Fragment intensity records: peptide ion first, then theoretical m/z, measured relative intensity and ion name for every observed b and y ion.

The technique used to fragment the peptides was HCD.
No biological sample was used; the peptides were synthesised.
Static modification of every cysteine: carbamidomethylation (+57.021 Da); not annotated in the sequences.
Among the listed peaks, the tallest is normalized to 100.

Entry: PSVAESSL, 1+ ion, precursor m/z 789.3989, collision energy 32
185.092 71 b(2)
219.134 9 y(2)
284.160 100 b(3)
306.166 17 y(3)
355.198 88 b(4)
484.240 63 b(5)
571.272 29 b(6)
658.304 9 b(7)

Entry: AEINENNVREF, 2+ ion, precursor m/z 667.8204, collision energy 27
166.086 4 y(1)
201.087 64 b(2)
295.129 3 y(2)
314.171 12 b(3)
428.214 6 b(4)
451.230 38 y(3)
511.239 7 y(8)^2
520.760 1 b(9)^2
550.298 15 y(4)
557.257 7 b(5)
567.781 20 y(9)^2
585.281 3 b(10)^2
632.302 1 y(10)^2
664.341 19 y(5)
671.299 2 b(6)
778.384 52 y(6)
785.342 1 b(7)
884.411 4 b(8)
907.427 46 y(7)
1021.470 100 y(8)
1040.512 7 b(9)
1134.554 34 y(9)
1169.555 2 b(10)

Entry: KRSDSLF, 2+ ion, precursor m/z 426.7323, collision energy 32
166.086 100 y(1)
244.135 5 b(4)^2
279.170 5 y(2)
285.203 3 b(2)
287.651 12 b(5)^2
344.193 10 b(6)^2
372.235 2 b(3)
487.262 34 b(4)
574.294 58 b(5)
687.378 56 b(6)
724.362 3 y(6)

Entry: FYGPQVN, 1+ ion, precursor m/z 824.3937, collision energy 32
133.061 26 y(1)
232.129 12 y(2)
311.139 18 b(2)
360.188 9 y(3)
368.160 23 b(3)
457.241 100 y(4)
514.262 58 y(5)
593.272 31 b(5)
677.325 12 y(6)
692.340 29 b(6)

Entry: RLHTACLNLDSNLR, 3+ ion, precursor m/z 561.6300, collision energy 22
175.119 2 y(1)
254.653 6 b(4)^2
290.172 14 b(5)^2
359.198 4 y(6)^2
370.187 61 b(6)^2
402.246 2 y(3)
407.251 9 b(3)
416.220 5 y(7)^2
426.729 31 b(7)^2
472.762 9 y(8)^2
483.751 100 b(8)^2
489.278 22 y(4)
508.299 2 b(4)
540.293 49 b(9)^2
552.777 14 y(9)^2
579.336 14 b(5)
597.806 25 b(10)^2
604.305 73 y(5)
638.819 4 y(11)^2
641.322 2 b(11)^2
698.344 2 b(12)^2
717.389 40 y(6)
739.367 16 b(6)
831.432 48 y(7)
852.451 11 b(7)
944.516 15 y(8)
966.494 6 b(8)
1104.547 12 y(9)

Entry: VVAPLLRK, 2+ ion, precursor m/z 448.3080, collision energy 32
199.144 48 b(2)
265.195 1 y(4)^2
270.181 8 b(3)
313.721 48 y(5)^2
349.240 33 y(6)^2
398.774 4 y(7)^2
416.298 6 y(3)
529.382 13 y(4)
626.435 80 y(5)
697.472 100 y(6)
796.540 16 y(7)